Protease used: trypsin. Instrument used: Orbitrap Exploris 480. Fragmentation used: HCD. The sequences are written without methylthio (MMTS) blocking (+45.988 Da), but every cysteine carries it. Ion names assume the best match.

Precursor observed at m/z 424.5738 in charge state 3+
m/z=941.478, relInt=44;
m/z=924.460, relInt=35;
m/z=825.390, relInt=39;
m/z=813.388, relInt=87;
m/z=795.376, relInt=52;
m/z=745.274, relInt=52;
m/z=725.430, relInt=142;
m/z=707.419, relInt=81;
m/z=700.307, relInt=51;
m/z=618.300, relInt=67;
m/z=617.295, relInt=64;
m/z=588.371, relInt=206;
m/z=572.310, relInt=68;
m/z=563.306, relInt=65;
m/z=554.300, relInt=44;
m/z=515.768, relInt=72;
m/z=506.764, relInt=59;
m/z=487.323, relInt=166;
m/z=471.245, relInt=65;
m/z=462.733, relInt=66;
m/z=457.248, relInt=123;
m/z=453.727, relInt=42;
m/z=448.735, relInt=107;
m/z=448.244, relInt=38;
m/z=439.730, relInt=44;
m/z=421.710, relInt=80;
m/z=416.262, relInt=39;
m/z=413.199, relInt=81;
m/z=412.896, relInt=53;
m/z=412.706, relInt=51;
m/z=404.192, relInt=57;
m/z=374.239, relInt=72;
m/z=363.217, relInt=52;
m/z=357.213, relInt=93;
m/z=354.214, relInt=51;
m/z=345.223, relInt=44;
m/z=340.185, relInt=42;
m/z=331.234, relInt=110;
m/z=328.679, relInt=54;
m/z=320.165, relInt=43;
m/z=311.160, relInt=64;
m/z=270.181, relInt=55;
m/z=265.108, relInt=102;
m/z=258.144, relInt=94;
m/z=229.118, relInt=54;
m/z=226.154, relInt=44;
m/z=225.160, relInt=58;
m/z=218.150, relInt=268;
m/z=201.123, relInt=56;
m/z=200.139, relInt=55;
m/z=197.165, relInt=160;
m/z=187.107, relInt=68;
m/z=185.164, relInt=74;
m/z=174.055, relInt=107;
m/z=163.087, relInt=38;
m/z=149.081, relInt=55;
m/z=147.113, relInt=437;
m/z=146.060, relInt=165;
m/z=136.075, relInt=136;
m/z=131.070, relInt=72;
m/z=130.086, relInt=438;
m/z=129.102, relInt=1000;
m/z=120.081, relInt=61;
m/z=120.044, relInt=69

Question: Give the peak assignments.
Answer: y(1)-H2O (129.102), y(1)-NH3 (130.086), y(1) (147.113), y(2)-H2O (200.139), y(2)-NH3 (201.123), y(2) (218.150), b(2)-NH3 (225.160), int(ID) (229.118), int(TGV) (258.144), int(GVL) (270.181), y(3) (331.234), b(3)-NH3 (340.185), y(7)-H2O 2+ (354.214), b(3) (357.213), y(7) 2+ (363.217), b(7)-H2O 2+ (412.706), b(7)-NH3 2+ (413.199), b(7) 2+ (421.710), b(8)-NH3 2+ (462.733), b(8) 2+ (471.245), y(5) (487.323), y(9)-H2O 2+ (506.764), y(9) 2+ (515.768), b(10)-H2O 2+ (554.300), b(10) 2+ (563.306), y(10) 2+ (572.310), y(6) (588.371), y(7)-H2O (707.419), y(7) (725.430), b(7)-NH3 (825.390), b(8)-NH3 (924.460), b(8) (941.478)

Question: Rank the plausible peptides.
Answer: {"KIDW(kyn)HTGVLAK": "90%"}

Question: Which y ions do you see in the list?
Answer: y1, y2, y3, y5, y6, y7, y9 and y10.

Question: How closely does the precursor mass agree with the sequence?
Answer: The calculated m/z comes out at 424.5751, for an error of -3.0 ppm.

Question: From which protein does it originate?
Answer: Dihydrolipoyl dehydrogenase (AXG93_369s1030, A0A176VSI1), residues 320 to 330.